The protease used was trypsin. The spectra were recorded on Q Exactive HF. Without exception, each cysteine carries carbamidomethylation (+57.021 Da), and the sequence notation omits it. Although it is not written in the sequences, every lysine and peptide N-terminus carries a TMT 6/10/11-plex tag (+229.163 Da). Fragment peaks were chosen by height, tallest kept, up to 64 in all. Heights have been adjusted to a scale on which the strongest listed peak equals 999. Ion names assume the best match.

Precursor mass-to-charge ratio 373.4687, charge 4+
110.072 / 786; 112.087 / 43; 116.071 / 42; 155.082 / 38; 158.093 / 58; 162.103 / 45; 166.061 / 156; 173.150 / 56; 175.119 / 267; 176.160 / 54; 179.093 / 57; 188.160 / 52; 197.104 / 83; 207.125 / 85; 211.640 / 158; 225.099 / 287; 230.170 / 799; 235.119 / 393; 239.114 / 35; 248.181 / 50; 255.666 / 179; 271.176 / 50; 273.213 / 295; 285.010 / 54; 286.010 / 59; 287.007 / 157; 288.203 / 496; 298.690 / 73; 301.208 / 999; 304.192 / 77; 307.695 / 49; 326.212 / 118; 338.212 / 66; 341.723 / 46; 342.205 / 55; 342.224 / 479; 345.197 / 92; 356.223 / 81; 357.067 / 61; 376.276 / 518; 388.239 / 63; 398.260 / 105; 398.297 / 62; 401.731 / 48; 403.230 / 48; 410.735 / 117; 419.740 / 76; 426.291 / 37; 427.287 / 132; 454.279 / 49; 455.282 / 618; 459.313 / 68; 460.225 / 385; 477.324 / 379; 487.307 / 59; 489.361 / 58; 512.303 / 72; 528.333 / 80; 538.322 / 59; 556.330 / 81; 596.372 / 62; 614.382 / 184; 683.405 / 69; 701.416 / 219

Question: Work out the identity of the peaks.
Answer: 376.28 y1; 477.32 y2; 614.38 y3; 307.70 y3^2; 701.42 y4; 419.74 y5^2; 301.21 b1; 398.26 b2; 455.28 b3; 556.33 b4; 459.31 y2-H2O; 596.37 y3-H2O; 298.69 y3-H2O^2; 683.41 y4-H2O; 342.21 y4-H2O^2; 410.74 y5-H2O^2; 538.32 b4-H2O; 273.21 a1; 427.29 a3; 528.33 a4; 155.08 int PG; 197.10 int HS-CO; 207.13 int PH-CO; 225.10 int HS; 235.12 int PH; 239.11 int HT; 110.07 H immonium; 230.17 tag ion

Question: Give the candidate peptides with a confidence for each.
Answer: APGTPHSHTK, probability 0.99

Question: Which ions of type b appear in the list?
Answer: b1, b2, b3 and b4.

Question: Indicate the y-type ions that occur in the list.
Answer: y1, y2, y3, y4 and y5.

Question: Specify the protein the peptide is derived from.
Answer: Large ribosomal subunit protein eL18 (Rpl18, P35980), residues 155 to 164.